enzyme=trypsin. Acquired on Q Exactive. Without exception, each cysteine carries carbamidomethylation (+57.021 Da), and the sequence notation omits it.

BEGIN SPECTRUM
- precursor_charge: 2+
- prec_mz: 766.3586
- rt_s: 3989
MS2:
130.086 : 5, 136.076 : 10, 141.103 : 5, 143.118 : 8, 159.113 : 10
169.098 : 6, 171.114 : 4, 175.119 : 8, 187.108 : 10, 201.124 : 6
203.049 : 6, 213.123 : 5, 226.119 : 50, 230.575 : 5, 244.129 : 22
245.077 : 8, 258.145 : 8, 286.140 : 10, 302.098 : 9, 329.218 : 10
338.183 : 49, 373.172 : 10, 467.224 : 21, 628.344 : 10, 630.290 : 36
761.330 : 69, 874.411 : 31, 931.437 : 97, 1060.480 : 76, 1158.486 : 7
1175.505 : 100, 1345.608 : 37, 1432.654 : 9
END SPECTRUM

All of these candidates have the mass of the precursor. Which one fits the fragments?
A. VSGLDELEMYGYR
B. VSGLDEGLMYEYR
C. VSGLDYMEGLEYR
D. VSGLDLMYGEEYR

B, VSGLDEGLMYEYR. A count of matched b and y ions gives 9 for A, 13 for B, 9 for C and 9 for D.

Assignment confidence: firm
Identified fragments:
y9: 1175.505
y7: 931.437
y8: 1060.480
y5: 761.330
b3-H2O: 226.119
y2: 338.183
y11: 1345.608
y4: 630.290
y6: 874.411
b3: 244.129
y3: 467.224
b2: 187.108
a2: 159.113
int(GLD): 286.140
imm Y: 136.076
int(SGLD): 373.172
int(DEG): 302.098
y12: 1432.654
y1: 175.119
int(GL-CO): 143.118
int(DE): 245.077
int(SGL): 258.145
y9-NH3: 1158.486
b2-H2O: 169.098
int(GL): 171.114